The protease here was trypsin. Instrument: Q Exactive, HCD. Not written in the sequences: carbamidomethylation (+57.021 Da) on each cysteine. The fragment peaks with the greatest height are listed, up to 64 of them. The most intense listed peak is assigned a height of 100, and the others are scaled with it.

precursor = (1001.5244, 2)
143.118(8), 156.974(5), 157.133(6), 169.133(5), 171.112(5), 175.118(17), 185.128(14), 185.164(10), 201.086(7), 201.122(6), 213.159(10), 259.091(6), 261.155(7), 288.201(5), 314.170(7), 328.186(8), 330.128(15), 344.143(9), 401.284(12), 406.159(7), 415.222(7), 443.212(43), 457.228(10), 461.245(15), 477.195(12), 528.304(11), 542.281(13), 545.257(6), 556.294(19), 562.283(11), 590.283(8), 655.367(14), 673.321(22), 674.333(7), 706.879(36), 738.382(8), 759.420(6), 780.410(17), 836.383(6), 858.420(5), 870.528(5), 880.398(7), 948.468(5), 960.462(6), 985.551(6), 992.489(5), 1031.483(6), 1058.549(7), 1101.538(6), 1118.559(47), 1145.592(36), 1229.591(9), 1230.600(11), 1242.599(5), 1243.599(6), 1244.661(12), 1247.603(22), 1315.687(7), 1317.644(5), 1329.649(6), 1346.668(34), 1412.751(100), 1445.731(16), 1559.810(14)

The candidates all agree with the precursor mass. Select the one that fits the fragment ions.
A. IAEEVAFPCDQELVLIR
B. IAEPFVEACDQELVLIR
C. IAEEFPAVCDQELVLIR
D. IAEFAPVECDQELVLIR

It is C, IAEEFPAVCDQELVLIR. b and y ions that find a matching peak: 12 for A, 8 for B, 16 for C and 9 for D.

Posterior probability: 90%
Labelled peaks: 143.118 [int AV-CO], 157.133 [a2], 171.112 [int AV], 175.118 [y1], 185.128 [b2], 185.164 [int LV-CO], 201.086 [int AE], 213.159 [int LV], 259.091 [int EE], 288.201 [y2], 314.170 [b3], 330.128 [int AEE], 401.284 [y3], 406.159 [int EEF], 443.212 [b4], 477.195 [int AEEF], 562.283 [a5], 590.283 [b5], 706.879 [y12^2+], 780.410 [y13^2+], 870.528 [y7], 985.551 [y8], 1145.592 [y9], 1244.661 [y10], 1315.687 [y11], 1412.751 [y12], 1559.810 [y13]